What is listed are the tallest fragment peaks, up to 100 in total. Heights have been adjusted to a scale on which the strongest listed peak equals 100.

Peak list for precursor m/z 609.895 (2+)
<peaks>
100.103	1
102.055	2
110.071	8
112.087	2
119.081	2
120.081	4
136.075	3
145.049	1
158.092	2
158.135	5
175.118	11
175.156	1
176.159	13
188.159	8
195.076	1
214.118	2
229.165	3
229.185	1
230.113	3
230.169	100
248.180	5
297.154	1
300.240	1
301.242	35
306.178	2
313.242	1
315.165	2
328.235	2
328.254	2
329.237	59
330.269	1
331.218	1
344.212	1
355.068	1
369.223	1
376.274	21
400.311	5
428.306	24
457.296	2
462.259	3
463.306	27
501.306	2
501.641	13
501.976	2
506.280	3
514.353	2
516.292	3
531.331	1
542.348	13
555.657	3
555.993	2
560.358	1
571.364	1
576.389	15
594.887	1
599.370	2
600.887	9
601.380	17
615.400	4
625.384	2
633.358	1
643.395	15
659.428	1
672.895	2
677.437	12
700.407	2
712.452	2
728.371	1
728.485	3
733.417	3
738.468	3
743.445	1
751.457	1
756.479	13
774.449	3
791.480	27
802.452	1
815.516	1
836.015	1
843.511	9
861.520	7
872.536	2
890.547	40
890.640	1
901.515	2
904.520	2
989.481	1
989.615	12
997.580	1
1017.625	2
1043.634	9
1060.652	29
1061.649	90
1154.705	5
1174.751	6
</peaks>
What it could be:
* (+229.16)-VVNTLSK(+229.16) (prob. 99%)
Modified residues: a TMT 6/10/11-plex tag on the N-terminus and a TMT 6/10/11-plex tag on K7; Calculated monoisotopic mass: 1217.7749 Da; Share of listed intensity explained: 60%; Bonds covered: 6 of 6; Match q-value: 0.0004; Source protein: Uncharacterized protein (NEMVEDRAFT_v1g248472, A7T185); Taxon: Nematostella vectensis; Measured neutral mass: 1217.775 Da; Residues whose order the peaks leave open: none
Ion assignments:
- y1, 376.27
- y2, 463.31
- y3, 576.39
- y4, 677.44
- y5, 791.48
- y6, 890.55
- b1, 329.24
- b2, 428.31
- b3, 542.35
- b4, 643.40
- b5, 756.48
- b6, 843.51
- y4-18, 659.43
- y5-17, 774.45
- y6-18, 872.54
- b4-18, 625.38
- b5-18, 738.47
- a1, 301.24
- a2, 400.31
- a3, 514.35
- a4, 615.40
- a5, 728.49
- a6, 815.52
- precursor-18^2, 600.89
- precursor-17^2, 601.38
- internal-VN, 214.12
- internal-VNT-18, 297.15
- internal-VNT, 315.17
- tag ion, 230.17

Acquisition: Source species: Nematostella vectensis. Experimental condition: material: decellularized mesoglea (extracellular matrix). Protease for the digest: trypsin. For these measurements the instrument was Q Exactive.